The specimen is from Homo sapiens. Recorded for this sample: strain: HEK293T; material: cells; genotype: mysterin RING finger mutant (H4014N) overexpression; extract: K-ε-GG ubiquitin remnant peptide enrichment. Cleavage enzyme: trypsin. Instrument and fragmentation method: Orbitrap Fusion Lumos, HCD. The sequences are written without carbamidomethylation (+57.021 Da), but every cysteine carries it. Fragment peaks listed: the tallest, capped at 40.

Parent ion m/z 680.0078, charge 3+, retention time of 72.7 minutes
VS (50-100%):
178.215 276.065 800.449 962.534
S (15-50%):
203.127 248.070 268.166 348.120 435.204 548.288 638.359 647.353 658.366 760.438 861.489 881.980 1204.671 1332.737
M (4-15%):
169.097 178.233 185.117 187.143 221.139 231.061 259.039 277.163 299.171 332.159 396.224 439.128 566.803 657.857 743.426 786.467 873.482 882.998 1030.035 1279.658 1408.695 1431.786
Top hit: DCYPAVQK(+114.04)TTLVIMER
Match probability: 99%
Other contenders: -
Theoretical neutral mass: 2037.0023 Da
Intensity explained: 70%
Cleavages seen: 11 of 15
From protein: Importin subunit beta-1 (KPNB1, Q14974)
Measured neutral mass: 2037.002 Da
Interpreted peaks: 800.449 (y_13++) | 276.065 (b_2) | 962.534 (y_8) | 548.288 (y_4) | 647.353 (y_5) | 760.438 (y_6) | 861.489 (y_7) | 881.980 (y_14++) | 1204.671 (y_9) | 1332.737 (y_10) | 435.204 (y_3) | 268.166 (int PAV) | 638.359 (int PAVQK(+114.04)) | 248.070 (a_2) | 396.224 (int PAVQ) | 439.128 (b_3) | 169.097 (int PA) | 1431.786 (y_11) | 657.857 (y_10-H2O++) | 299.171 (int AVQ) | 332.159 (int YPA)